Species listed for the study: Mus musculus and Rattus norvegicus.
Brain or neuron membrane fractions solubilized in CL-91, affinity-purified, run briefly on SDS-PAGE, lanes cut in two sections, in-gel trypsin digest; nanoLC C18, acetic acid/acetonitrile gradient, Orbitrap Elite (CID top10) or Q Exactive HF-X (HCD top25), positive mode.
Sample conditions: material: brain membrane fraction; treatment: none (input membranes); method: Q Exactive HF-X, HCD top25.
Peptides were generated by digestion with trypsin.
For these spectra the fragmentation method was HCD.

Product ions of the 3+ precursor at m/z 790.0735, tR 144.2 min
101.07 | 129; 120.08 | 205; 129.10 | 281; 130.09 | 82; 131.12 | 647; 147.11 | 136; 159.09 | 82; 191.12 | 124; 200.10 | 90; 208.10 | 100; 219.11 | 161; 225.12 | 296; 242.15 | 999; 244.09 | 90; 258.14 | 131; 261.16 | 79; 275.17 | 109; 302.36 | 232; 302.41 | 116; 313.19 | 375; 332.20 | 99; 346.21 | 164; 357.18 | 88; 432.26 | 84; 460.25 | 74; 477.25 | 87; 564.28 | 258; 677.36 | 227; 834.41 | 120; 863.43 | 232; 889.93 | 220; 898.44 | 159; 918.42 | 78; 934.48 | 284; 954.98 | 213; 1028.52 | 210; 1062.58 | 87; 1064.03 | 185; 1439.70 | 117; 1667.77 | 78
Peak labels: 147.11 -> y1 +K, 275.17 -> y2 +Q, 346.21 -> y3 +A, 477.25 -> y4 +M, 564.28 -> y5 +S, 677.36 -> y6 +L, 863.43 -> y7 +W, 934.48 -> y8 +A, 1062.58 -> y9 +K, 1439.70 -> y12 +DDF, 834.41 -> y14++ +DL, 898.44 -> y15++ +Q, 954.98 -> y16++ +L, 1028.52 -> y17++ +F, 1064.03 -> y18++ +A, 242.15 -> b2 +LQ, 313.19 -> b3 +A, 460.25 -> b4 +F, 129.10 -> y1-H2O, 130.09 -> y1-NH3, 258.14 -> y2-NH3, 889.93 -> y15-NH3++, 225.12 -> b2-NH3, 432.26 -> a4, 191.12 -> int(AF-CO), 200.10 -> int(QA), 219.11 -> int(AF), 244.09 -> int(QD), 261.16 -> int(FL), 332.20 -> int(AFL), 357.18 -> int(LQD), 101.07 -> imm. Q, 120.08 -> imm. F, 159.09 -> imm. W
Possible identities:
#1 LQAFLQDLDDFKAWLSMAQK (0.99)
Modified residues: none
Formula: C109H166N26O31S
Mass error: +2.3 ppm
Backbone bonds with an ion: 15 of 19
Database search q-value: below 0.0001
Order taken from the database: L1-Q2, D7-L8, D9-F11